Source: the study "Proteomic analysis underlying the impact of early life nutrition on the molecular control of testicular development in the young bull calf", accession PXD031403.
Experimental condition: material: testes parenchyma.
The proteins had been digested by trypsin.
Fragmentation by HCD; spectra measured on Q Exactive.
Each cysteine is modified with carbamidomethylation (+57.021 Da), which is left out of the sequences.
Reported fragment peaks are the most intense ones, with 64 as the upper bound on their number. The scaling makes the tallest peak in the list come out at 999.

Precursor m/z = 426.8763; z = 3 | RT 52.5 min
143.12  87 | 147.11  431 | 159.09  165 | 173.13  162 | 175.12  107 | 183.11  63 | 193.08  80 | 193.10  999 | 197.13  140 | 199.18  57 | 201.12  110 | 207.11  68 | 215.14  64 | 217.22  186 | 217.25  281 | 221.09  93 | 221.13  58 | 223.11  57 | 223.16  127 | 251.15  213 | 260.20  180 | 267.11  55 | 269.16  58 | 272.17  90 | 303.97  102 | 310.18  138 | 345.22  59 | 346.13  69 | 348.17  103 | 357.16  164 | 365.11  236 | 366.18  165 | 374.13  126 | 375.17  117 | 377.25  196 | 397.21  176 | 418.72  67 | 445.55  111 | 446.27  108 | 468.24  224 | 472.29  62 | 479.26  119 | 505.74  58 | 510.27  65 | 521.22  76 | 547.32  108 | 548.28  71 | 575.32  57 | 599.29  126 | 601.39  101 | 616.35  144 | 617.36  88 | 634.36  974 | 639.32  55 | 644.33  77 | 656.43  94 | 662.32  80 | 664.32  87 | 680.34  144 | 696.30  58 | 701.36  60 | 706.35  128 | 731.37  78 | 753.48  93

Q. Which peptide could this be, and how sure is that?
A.
* HLDLSNMASYK - very strong

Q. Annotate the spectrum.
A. {"147.11": "y1", "223.16": "a2", "251.15": "b2", "310.18": "y2", "348.17": "b3-H2O", "366.18": "b3", "397.21": "y3", "468.24": "y4", "479.26": "b4", "505.74": "y9-H2O(2+)", "548.28": "b5-H2O", "662.32": "b6-H2O", "680.34": "b6", "696.30": "y6-NH3"}

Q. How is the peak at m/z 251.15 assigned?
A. The ion observed at m/z 251.15 is b2. It represents the first 2 residues (HL), charge 1+.

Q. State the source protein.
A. Protein kinase C and casein kinase substrate in neurons 2 (PACSIN2, Q1RMR9), residues 254 to 264.